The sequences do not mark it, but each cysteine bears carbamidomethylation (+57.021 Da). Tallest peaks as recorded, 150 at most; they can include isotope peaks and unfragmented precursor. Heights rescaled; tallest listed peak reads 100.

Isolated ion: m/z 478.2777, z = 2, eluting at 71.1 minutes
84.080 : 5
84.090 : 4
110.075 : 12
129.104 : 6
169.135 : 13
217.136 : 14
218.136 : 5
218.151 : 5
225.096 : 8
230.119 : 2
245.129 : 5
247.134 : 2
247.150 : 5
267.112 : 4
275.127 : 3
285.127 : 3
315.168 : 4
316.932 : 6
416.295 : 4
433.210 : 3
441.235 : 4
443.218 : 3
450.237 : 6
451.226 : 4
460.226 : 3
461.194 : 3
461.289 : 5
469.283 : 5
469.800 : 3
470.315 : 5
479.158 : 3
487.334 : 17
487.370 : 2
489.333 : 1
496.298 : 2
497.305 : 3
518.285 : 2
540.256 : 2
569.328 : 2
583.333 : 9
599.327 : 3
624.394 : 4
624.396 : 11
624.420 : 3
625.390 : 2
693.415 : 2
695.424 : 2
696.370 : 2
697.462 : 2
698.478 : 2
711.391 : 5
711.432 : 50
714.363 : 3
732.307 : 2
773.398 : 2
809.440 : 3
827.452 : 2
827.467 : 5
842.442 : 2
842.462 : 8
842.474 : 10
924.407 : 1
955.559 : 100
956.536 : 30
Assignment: LMSHALRK
Confidence in the match: near certain
Share of listed intensity explained: 25%
Protein: Protein RecA (recA, P42445)
Protein positions: 171-178
Observed mass: 954.541 Da
Stretches of unproven order: L6-R7
Fragment assignments:
m/z 711.432: y6
m/z 487.334: y4
m/z 217.136: a2
m/z 842.462: y7
m/z 245.129: b2
m/z 84.080: imm. K-NH3
m/z 416.295: y3
m/z 624.394: y5
m/z 809.440: b7
m/z 693.415: y6-H2O
m/z 540.256: b5

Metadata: Sample conditions: organism: Helicobacter pylori. Proteolytic enzyme: trypsin.